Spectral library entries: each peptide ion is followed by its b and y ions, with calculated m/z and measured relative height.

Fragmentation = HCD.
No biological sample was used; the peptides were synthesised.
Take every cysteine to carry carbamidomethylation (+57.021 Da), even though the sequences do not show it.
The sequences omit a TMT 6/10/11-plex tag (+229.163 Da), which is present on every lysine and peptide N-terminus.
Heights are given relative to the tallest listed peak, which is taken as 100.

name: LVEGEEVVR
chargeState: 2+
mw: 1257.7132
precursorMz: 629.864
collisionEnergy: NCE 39
peakList:
  - [175.119, 100, "y1"]
  - [274.187, 10, "y2"]
  - [343.254, 60, "b1"]
  - [373.256, 34, "y3"]
  - [442.323, 32, "b2"]
  - [502.298, 29, "y4"]
  - [571.365, 32, "b3"]
  - [628.387, 17, "b4"]
  - [631.341, 2, "y5"]
  - [688.362, 43, "y6"]
  - [757.429, 46, "b5"]
  - [817.405, 23, "y7"]
  - [886.472, 82, "b6"]
  - [916.473, 38, "y8"]
  - [985.540, 29, "b7"]
  - [1084.609, 14, "b8"]

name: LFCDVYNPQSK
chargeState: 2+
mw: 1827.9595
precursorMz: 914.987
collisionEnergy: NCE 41
peakList:
  - [343.254, 42, "b1"]
  - [376.276, 17, "y1"]
  - [463.308, 26, "y2"]
  - [490.323, 18, "b2"]
  - [591.366, 6, "y3"]
  - [650.353, 8, "b3"]
  - [688.419, 47, "y4"]
  - [765.380, 100, "b4"]
  - [802.462, 7, "y5"]
  - [864.449, 20, "b5"]
  - [965.525, 3, "y6"]
  - [1027.512, 9, "b6"]
  - [1064.594, 1, "y7"]
  - [1141.555, 9, "b7"]

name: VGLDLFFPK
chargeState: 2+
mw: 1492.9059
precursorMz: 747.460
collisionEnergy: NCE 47
peakList:
  - [329.239, 33, "b1"]
  - [376.276, 31, "y1"]
  - [386.260, 38, "b2"]
  - [473.328, 73, "y2"]
  - [499.344, 12, "b3"]
  - [614.371, 100, "b4"]
  - [620.397, 9, "y3"]
  - [727.455, 22, "b5"]
  - [767.465, 2, "y4"]
  - [874.524, 10, "b6"]
  - [880.549, 1, "y5"]
  - [1021.592, 1, "b7"]

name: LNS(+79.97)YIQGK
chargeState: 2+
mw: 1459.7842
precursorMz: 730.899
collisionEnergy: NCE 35
peakList:
  - [343.254, 100, "b1"]
  - [376.276, 44, "y1"]
  - [433.297, 96, "y2"]
  - [457.297, 63, "b2"]
  - [561.356, 80, "y3"]
  - [674.440, 55, "y4"]
  - [837.503, 50, "y5"]
  - [900.443, 14, "b5"]

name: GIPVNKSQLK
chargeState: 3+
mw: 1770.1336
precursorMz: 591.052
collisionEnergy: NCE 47
peakList:
  - [287.192, 100, "b1"]
  - [376.276, 25, "y1"]
  - [400.276, 52, "b2"]
  - [489.360, 12, "y2"]
  - [497.328, 3, "b3"]
  - [531.358, 1, "y5++"]
  - [534.352, 2, "b6++"]
  - [577.869, 2, "b7++"]
  - [588.379, 3, "y6++"]
  - [596.397, 5, "b4"]
  - [617.418, 6, "y3"]
  - [641.898, 2, "b8++"]
  - [686.440, 10, "y8++"]
  - [704.450, 12, "y4"]
  - [710.440, 3, "b5"]

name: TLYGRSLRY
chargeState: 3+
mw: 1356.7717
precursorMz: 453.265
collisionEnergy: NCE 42
peakList:
  - [182.081, 5, "y1"]
  - [331.218, 100, "b1"]
  - [338.182, 7, "y2"]
  - [376.214, 8, "y6++"]
  - [410.748, 18, "b5++"]
  - [444.302, 90, "b2"]
  - [451.266, 7, "y3"]
  - [454.264, 8, "b6++"]
  - [457.746, 4, "y7++"]
  - [510.806, 9, "b7++"]
  - [538.298, 29, "y4"]
  - [607.365, 12, "b3"]
  - [664.387, 10, "b4"]
  - [751.421, 3, "y6"]

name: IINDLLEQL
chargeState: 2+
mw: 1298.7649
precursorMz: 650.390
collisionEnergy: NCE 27
peakList:
  - [132.102, 4, "y1"]
  - [260.160, 31, "y2"]
  - [343.254, 3, "b1"]
  - [389.203, 8, "y3"]
  - [502.287, 2, "y4"]
  - [570.381, 3, "b3"]
  - [685.408, 48, "b4"]
  - [798.492, 100, "b5"]
  - [911.576, 82, "b6"]
  - [1040.619, 64, "b7"]
  - [1168.677, 4, "b8"]

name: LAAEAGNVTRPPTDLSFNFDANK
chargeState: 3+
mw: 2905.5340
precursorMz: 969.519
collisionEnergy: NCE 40
peakList:
  - [343.254, 100, "b1"]
  - [376.276, 50, "y1"]
  - [414.291, 74, "b2"]
  - [469.251, 4, "y6++"]
  - [485.328, 45, "b3"]
  - [490.319, 27, "y2"]
  - [561.356, 73, "y3"]
  - [606.849, 10, "b10++"]
  - [614.371, 61, "b4"]
  - [655.375, 2, "b11++"]
  - [676.383, 17, "y4"]
  - [685.408, 24, "b5"]
  - [742.430, 33, "b6"]
  - [799.407, 3, "y12++"]
  - [811.939, 31, "b14++"]
  - [823.451, 11, "y5"]
  - [847.933, 3, "y13++"]
  - [856.473, 46, "b7"]
  - [868.481, 2, "b15++"]
  - [911.997, 2, "b16++"]
  - [937.494, 11, "y6"]
  - [955.541, 15, "b8"]
  - [976.507, 1, "y15++"]
  - [985.531, 1, "b17++"]
  - [1042.552, 3, "b18++"]
  - [1056.589, 9, "b9"]
  - [1084.562, 5, "y7"]
  - [1111.574, 2, "y18++"]
  - [1116.087, 1, "b19++"]
  - [1147.092, 2, "y19++"]
  - [1171.594, 5, "y8"]
  - [1173.600, 5, "b20++"]
  - [1211.614, 2, "y20++"]
  - [1212.690, 4, "b10"]
  - [1247.132, 1, "y21++"]
  - [1282.651, 4, "y22++"]
  - [1284.679, 9, "y9"]
  - [1399.706, 2, "y10"]
  - [1597.806, 1, "y12"]
  - [1622.870, 4, "b14"]
  - [1694.859, 3, "y13"]

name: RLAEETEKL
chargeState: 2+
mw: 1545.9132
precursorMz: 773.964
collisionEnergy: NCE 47
peakList:
  - [386.271, 100, "b1"]
  - [489.360, 55, "y2"]
  - [499.355, 12, "b2"]
  - [570.393, 14, "b3"]
  - [618.402, 21, "y3"]
  - [699.435, 41, "b4"]
  - [708.417, 7, "b8++"]
  - [719.450, 26, "y4"]
  - [828.478, 32, "b5"]
  - [848.493, 15, "y5"]
  - [977.535, 12, "y6"]
  - [1048.572, 13, "y7"]
  - [1058.568, 36, "b7"]
  - [1161.656, 11, "y8"]

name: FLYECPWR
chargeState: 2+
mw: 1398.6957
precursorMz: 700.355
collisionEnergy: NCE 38
peakList:
  - [175.119, 100, "y1"]
  - [361.198, 5, "y2"]
  - [377.239, 93, "b1"]
  - [458.251, 36, "y3"]
  - [490.323, 75, "b2"]
  - [618.282, 65, "y4"]
  - [653.386, 53, "b3"]
  - [747.324, 12, "y5"]
  - [782.429, 78, "b4"]
  - [910.388, 27, "y6"]
  - [942.459, 41, "b5"]
  - [1023.472, 30, "y7"]
  - [1039.512, 2, "b6"]

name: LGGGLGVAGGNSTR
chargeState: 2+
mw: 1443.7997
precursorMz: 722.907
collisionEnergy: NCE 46
peakList:
  - [175.119, 73, "y1"]
  - [276.167, 11, "y2"]
  - [343.254, 32, "b1"]
  - [363.199, 9, "y3"]
  - [400.276, 17, "b2"]
  - [457.297, 17, "b3"]
  - [477.242, 4, "y4"]
  - [514.319, 49, "b4"]
  - [534.263, 5, "y5"]
  - [591.284, 10, "y6"]
  - [627.403, 28, "b5"]
  - [662.322, 10, "y7"]
  - [684.424, 100, "b6"]
  - [761.390, 3, "y8"]
  - [783.493, 24, "b7"]
  - [818.411, 8, "y9"]
  - [854.530, 6, "b8"]
  - [911.551, 4, "b9"]
  - [931.496, 2, "y10"]
  - [968.573, 3, "b10"]
  - [988.517, 2, "y11"]
  - [1045.538, 4, "y12"]
  - [1082.616, 1, "b11"]
  - [1102.560, 12, "y13"]

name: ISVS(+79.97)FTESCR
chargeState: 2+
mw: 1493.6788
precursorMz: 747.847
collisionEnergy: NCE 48
peakList:
  - [175.119, 100, "y1"]
  - [335.150, 22, "y2"]
  - [343.254, 92, "b1"]
  - [422.182, 58, "y3"]
  - [430.286, 98, "b2"]
  - [529.355, 26, "b3"]
  - [533.207, 7, "y8++"]
  - [551.224, 14, "y4"]
  - [652.272, 9, "y5"]
  - [799.340, 11, "y6"]

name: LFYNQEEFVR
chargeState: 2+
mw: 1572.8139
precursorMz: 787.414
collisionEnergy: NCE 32
peakList:
  - [175.119, 64, "y1"]
  - [274.187, 6, "y2"]
  - [343.254, 78, "b1"]
  - [421.256, 32, "y3"]
  - [490.323, 47, "b2"]
  - [550.298, 36, "y4"]
  - [653.386, 28, "b3"]
  - [679.341, 8, "y5"]
  - [767.429, 28, "b4"]
  - [807.400, 11, "y6"]
  - [895.488, 22, "b5"]
  - [921.442, 28, "y7"]
  - [1024.530, 37, "b6"]
  - [1084.506, 53, "y8"]
  - [1153.573, 63, "b7"]
  - [1231.574, 100, "y9"]
  - [1300.641, 32, "b8"]
  - [1399.710, 26, "b9"]

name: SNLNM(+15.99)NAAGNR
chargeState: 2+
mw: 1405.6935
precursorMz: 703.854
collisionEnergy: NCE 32
peakList:
  - [175.119, 100, "y1"]
  - [289.162, 20, "y2"]
  - [317.202, 68, "b1"]
  - [346.183, 24, "y3"]
  - [417.220, 36, "y4"]
  - [431.245, 68, "b2"]
  - [488.258, 28, "y5"]
  - [544.329, 64, "b3"]
  - [602.300, 40, "y6"]
  - [805.408, 32, "b5"]
  - [863.379, 36, "y8"]
  - [919.451, 20, "b6"]
  - [976.463, 16, "y9"]
  - [990.488, 40, "b7"]
  - [1061.525, 44, "b8"]
  - [1090.506, 20, "y10"]
  - [1118.546, 12, "b9"]
  - [1232.589, 32, "b10"]